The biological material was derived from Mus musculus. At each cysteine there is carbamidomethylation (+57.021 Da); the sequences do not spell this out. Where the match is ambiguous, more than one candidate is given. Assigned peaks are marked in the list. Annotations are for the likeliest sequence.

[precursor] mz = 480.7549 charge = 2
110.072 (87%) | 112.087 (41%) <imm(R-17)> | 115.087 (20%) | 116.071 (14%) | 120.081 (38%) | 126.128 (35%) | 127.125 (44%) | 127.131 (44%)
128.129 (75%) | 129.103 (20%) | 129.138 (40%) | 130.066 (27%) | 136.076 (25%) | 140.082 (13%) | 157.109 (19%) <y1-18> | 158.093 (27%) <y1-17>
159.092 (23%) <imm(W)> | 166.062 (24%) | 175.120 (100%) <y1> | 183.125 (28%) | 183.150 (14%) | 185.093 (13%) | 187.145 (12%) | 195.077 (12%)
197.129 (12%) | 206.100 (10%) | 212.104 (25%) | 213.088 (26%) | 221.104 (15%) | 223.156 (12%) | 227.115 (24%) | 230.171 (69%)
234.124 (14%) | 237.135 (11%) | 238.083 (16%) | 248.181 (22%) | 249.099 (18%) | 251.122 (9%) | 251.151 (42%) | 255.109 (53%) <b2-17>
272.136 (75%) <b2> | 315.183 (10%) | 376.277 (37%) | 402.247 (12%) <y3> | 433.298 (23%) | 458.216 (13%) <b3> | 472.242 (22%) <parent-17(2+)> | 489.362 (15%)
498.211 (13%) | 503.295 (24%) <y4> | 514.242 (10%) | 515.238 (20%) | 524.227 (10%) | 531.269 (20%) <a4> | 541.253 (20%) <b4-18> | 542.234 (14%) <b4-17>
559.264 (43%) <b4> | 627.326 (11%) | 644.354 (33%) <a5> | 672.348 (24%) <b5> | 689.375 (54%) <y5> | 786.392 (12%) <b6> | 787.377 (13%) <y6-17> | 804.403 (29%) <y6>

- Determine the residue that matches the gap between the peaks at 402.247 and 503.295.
  The step is 101.048; threonine (T) has residue mass 101.048 and matches it.

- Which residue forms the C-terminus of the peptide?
  Arginine (R).

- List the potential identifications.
  RN[Deamidated]WTINR (0.99)

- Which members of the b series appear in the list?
  b2, b3, b4, b5 and b6.